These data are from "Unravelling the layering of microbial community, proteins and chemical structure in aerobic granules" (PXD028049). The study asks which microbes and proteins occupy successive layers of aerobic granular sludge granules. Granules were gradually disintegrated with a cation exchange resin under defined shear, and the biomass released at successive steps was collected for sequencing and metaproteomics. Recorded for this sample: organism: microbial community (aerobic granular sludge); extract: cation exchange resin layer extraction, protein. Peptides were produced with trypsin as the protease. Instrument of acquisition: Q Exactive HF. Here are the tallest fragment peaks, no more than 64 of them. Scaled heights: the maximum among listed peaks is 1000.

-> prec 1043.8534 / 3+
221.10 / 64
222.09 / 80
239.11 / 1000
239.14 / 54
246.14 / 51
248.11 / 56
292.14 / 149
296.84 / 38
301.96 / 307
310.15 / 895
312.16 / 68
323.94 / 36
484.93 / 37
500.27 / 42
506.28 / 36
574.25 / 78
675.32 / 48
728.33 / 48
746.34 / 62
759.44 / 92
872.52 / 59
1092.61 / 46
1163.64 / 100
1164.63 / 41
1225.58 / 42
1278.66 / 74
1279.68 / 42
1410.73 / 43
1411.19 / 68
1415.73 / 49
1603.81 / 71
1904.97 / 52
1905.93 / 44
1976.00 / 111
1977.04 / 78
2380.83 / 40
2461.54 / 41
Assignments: 759.44 [y6+], 872.52 [y7+], 1092.61 [y9+], 1163.64 [y10+], 1278.66 [y11+], 1415.73 [y12+], 1603.81 [y14+], 1904.97 [y17+], 1976.00 [y18+], 1410.73 [y26++], 239.11 [b2+], 310.15 [b3+], 506.28 [b5+], 1225.58 [b12+], 500.27 [y4-NH3+], 221.10 [b2-H2O+], 292.14 [b3-H2O+], 312.16 [int PVD], 574.25 [int PVDFD]
Peptide call: THAPVDFDTAVASTITSHDAGYINKQLEK, 90%
Molecular formula: C137H213N37O47; Monoisotopic mass: 3128.5415 Da; Precursor error: -1.0 ppm; Explained intensity: 72%; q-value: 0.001; Observed mass: 3128.538 Da